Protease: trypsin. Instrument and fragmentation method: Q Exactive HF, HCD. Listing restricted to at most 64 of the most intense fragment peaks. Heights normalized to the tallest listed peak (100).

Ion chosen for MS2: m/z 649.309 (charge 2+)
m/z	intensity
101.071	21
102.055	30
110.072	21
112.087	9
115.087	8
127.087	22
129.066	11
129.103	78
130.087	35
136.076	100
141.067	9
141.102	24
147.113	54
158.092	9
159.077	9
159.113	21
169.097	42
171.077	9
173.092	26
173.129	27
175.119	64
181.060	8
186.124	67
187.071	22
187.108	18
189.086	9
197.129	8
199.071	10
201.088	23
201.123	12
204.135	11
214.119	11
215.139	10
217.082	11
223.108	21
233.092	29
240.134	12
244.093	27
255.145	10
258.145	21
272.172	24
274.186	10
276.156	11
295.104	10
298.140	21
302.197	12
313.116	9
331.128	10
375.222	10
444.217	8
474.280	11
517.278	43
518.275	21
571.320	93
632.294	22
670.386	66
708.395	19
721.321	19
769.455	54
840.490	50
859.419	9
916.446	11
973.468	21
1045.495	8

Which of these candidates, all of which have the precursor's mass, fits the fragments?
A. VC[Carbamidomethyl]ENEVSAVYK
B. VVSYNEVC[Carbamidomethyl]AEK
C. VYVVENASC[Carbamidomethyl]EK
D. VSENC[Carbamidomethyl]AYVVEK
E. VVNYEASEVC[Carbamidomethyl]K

D fits best. b and y ions matched: 1 for A, 2 for B, 2 for C, 5 for D and 1 for E.

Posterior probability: 0.99
Identified fragments:
- 102.06: imm E
- 129.10: y1-H2O
- 130.09: y1-NH3
- 136.08: imm Y
- 147.11: y1
- 159.11: a2
- 169.10: b2-H2O
- 187.11: b2
- 258.15: y2-H2O
- 276.16: y2
- 298.14: b3-H2O
- 313.12: internal SEN-H2O
- 331.13: internal SEN
- 375.22: y3
- 708.40: y6